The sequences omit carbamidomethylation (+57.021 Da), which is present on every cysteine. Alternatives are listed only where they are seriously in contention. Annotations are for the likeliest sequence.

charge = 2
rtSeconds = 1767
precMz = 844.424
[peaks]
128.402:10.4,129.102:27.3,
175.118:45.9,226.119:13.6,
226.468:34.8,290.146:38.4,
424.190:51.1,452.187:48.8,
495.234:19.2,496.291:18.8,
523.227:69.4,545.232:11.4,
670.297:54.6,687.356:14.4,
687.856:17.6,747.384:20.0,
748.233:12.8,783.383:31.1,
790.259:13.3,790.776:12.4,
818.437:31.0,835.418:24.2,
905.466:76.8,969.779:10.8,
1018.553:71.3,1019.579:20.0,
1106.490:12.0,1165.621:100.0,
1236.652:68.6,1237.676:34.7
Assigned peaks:
175.118 → y1 +R
818.437 → y8
905.466 → y9 +S
1018.553 → y10 +I
1165.621 → y11 +F
1236.652 → y12 +A
687.356 → y13 2+ +H
452.187 → b5
523.227 → b6 +A
670.297 → b7 +F
783.383 → b8 +I
495.234 → a6
835.418 → prec-H2O 2+
687.856 → y13 2+ M+1
Ranking:
- AGEGHAFISAGVETVSR | very likely, 90%
Modifications: none | Formula: C72H114N22O25 | Calculated mass: 1686.8325 Da | Backbone bonds with an ion: 7 of 16 | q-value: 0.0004 | Precursor neutral mass: 1686.833 Da

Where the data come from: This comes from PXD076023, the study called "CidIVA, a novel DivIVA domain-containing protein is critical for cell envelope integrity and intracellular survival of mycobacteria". The study examines the function of DivIVA-domain proteins of Mycobacterium smegmatis, here the interaction partners of Msm5083 in lipid biogenesis. Anti-FLAG immunoprecipitates from a strain expressing 3XFLAG-tagged Msm5083 and from a control strain carrying the empty 3XFLAG vector, both grown 12 h, were compared in four biological replicates each. Recorded for this sample: organism: Mycobacterium smegmatis; material: cell lysate immunoprecipitate; treatment: anti-FLAG pull-down; time: 12 h growth. Proteolysis: trypsin. Which instrument and fragmentation? orbitrap and HCD.